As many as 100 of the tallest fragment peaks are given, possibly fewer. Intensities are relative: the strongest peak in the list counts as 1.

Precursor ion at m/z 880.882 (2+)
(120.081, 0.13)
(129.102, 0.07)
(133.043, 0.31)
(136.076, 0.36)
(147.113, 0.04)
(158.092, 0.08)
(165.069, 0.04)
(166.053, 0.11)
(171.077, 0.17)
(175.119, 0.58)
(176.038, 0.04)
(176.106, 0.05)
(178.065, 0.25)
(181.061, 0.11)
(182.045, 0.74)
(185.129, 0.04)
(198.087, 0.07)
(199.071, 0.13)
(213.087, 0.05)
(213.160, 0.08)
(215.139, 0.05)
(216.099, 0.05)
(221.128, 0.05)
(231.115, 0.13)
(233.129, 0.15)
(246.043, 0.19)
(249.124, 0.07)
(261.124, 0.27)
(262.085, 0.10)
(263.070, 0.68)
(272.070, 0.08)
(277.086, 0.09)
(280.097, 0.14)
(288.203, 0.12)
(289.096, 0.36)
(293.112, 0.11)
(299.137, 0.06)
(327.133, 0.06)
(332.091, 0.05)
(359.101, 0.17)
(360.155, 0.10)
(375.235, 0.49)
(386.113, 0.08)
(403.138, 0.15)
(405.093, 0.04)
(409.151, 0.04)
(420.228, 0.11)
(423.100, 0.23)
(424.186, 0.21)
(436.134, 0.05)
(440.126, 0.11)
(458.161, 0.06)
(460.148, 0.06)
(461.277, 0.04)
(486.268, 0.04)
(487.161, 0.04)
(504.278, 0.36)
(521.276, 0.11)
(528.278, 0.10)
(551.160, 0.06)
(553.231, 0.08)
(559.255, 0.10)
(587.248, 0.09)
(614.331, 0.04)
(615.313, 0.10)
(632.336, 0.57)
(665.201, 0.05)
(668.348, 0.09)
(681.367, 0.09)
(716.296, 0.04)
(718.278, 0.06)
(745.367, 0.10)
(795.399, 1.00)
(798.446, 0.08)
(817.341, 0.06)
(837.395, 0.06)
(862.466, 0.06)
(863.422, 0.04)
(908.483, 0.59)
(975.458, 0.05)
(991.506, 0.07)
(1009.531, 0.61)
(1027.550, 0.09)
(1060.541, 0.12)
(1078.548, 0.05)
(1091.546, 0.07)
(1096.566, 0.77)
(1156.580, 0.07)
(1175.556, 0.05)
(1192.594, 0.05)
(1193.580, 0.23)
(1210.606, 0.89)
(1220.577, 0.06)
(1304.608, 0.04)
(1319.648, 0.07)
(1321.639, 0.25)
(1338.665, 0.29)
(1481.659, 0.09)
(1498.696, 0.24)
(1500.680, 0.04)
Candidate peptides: {"DM(ox)C(cam)QNSTLYQESLR": "99%"}
Elemental formula: C70H113N21O28S2
Calculated monoisotopic mass: 1759.7505 Da
Backbone bonds with an ion: 12 of 13
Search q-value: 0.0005
Residues the ladder does not order: D1-M2
Peak annotations: 133.043 = imm(C(cam)); 136.076 = imm(Y); 158.092 = y(1)-NH3+; 175.119 = y(1)+; 199.071 = b(2)-CH4SO+; 215.139 = TL internal; 263.070 = b(2)+; 288.203 = y(2)+; 289.096 = C(cam)Q internal; 359.101 = b(3)-CH4SO+; 375.235 = y(3)+; 403.138 = C(cam)QN internal; 405.093 = b(3)-H2O+; 423.100 = b(3)+; 436.134 = M(ox)C(cam)Q internal; 486.268 = y(4)-H2O+; 487.161 = b(4)-CH4SO+; 504.278 = y(4)+; 551.160 = b(4)+; 614.331 = y(5)-H2O+; 615.313 = y(5)-NH3+; 632.336 = y(5)+; 665.201 = b(5)+; 795.399 = y(6)+; 908.483 = y(7)+; 1009.531 = y(8)+; 1078.548 = y(9)-H2O+; 1096.566 = y(9)+; 1192.594 = y(10)-H2O+; 1193.580 = y(10)-NH3+; 1210.606 = y(10)+; 1321.639 = y(11)-NH3+; 1338.665 = y(11)+; 1481.659 = y(12)-NH3+; 1498.696 = y(12)+

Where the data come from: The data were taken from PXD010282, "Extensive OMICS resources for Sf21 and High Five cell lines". The study's record names Spodoptera frugiperda and Trichoplusia ni. Protease for the digest: trypsin. Fragment peaks have been charge-reduced to 1+ wherever their charge could be determined.